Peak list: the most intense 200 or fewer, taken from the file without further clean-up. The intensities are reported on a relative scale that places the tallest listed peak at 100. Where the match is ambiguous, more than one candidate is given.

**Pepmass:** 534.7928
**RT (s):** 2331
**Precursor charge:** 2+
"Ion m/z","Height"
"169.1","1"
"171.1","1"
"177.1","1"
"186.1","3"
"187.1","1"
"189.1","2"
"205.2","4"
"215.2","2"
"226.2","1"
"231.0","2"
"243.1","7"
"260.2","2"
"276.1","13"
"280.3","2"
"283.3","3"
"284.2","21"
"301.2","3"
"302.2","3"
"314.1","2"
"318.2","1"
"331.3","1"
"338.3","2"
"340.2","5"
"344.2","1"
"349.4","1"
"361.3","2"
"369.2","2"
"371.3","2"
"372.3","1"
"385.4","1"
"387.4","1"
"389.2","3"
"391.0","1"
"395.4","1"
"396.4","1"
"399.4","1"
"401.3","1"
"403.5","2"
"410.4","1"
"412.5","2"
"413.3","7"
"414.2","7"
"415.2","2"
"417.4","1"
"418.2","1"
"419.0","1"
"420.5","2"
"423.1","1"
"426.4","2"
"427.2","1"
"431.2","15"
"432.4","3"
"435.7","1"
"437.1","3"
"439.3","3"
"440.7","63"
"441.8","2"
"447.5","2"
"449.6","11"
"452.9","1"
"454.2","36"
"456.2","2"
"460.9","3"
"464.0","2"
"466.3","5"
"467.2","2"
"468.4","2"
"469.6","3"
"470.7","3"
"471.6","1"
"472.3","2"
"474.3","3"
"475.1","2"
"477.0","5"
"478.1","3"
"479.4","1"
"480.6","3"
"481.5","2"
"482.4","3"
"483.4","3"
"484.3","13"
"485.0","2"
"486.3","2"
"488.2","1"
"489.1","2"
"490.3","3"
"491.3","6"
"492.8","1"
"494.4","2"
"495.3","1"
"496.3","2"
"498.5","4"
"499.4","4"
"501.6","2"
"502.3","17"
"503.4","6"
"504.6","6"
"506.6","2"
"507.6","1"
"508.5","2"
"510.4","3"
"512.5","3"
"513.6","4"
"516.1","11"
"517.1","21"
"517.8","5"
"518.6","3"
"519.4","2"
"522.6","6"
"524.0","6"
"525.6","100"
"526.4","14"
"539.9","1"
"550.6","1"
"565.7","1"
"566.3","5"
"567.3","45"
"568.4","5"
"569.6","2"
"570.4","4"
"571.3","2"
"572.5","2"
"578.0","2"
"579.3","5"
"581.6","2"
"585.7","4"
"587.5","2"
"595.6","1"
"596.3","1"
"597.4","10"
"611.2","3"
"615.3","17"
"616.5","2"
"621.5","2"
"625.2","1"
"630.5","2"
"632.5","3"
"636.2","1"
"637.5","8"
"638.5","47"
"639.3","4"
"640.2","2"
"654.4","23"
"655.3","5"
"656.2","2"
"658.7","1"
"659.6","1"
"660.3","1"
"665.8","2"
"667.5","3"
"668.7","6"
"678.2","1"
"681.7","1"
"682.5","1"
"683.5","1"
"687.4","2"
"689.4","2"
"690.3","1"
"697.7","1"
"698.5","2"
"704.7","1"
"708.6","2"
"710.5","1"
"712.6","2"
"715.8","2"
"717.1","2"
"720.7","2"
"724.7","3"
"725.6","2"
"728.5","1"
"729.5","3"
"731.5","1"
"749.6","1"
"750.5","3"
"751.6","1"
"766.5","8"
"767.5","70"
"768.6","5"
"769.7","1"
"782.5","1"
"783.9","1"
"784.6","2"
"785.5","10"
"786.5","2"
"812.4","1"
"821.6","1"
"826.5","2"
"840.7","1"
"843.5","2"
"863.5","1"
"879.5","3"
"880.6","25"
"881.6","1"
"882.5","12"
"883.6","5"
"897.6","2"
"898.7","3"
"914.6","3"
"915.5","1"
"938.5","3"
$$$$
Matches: {"STIEAINNAK(+8)": 0.99}
Modified residues: a heavy SILAC label on K10
Molecular formula: C38[13C]6H77N11[15N]2O17
Calculated mass: 1067.5702 Da
Matched intensity: 50%
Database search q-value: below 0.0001
Neutral mass: 1067.571 Da
Peak labels:
189.1  b2+
284.2  b3-H2O+
340.2  y3+
431.2  b4+
440.7  y8++
454.2  y4+
484.3  b5-H2O+
502.3  b5+
503.4  b5+ 13C
525.6  prec-H2O++
567.3  y5+
568.4  y5+ 13C
597.4  b6-H2O+
615.3  b6+
616.5  b6+ 13C
638.5  y6+
639.3  y6+ 13C
729.5  b7+
767.5  y7+
768.6  y7+ 13C
880.6  y8+
881.6  y8+ 13C

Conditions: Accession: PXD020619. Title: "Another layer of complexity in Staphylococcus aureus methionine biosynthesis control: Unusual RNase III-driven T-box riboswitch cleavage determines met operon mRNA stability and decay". The biological source of the sample is Staphylococcus aureus subsp. aureus str. Newman. The peptides result from digestion with trypsin. Fragmentation method: CID. Fragment masses are of low resolution, good to about 0.5 m/z.